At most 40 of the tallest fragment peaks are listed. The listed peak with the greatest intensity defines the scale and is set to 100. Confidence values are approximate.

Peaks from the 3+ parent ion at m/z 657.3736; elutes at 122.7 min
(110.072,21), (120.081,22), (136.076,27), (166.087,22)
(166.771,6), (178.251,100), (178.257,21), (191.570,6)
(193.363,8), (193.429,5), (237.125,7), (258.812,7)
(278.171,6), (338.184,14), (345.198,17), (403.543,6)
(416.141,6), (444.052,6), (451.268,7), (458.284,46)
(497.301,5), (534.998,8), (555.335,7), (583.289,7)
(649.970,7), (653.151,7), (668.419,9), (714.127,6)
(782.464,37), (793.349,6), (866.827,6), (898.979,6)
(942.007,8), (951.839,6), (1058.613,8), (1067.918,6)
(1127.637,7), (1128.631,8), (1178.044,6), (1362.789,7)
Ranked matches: {"(+229.16)-DLPINYLSLHPLQAF": "99%"}
Modifications: a TMT 6/10/11-plex tag on the N-terminus; Molecular formula: C91[13C]4H145N20[15N]O24; Theoretical neutral mass: 1969.0876 Da; Intensity explained: 49%; Backbone bonds with an ion: 8 of 14; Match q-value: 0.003; Source protein: NAD-dependent glycerol-3-phosphate dehydrogenase domain protein (Dhaf_0154, B8FZD9); Termini: one end was not made by the enzyme; Order taken from the database: Y6-L7, S8-Q13
Explained peaks: 110.072 -> imm. H | 120.081 -> imm. F | 136.076 -> imm. Y | 166.087 -> y1 | 237.125 -> y2 | 338.184 -> internal SLH | 345.198 -> b1 | 451.268 -> internal LSLH | 458.284 -> b2 | 555.335 -> b3 | 668.419 -> b4 | 782.464 -> b5 | 1058.613 -> b7 | 1127.637 -> b8-H2O | 1128.631 -> b8-H2O iso1

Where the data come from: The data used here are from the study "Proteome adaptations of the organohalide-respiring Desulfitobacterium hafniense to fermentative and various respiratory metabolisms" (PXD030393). In terms of species, the sample is from Desulfitobacterium hafniense DCB-2. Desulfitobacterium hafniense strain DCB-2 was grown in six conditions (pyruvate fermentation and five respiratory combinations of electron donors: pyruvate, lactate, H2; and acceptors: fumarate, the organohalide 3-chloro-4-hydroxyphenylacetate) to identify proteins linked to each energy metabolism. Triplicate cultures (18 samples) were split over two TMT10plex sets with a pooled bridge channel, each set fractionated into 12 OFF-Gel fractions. The sample: strain: DCB-2; material: cells; extract: OFF-Gel peptide fraction; fraction: 04. Digestion protease: trypsin. Mass spectrometer Orbitrap Fusion Lumos, fragmentation HCD.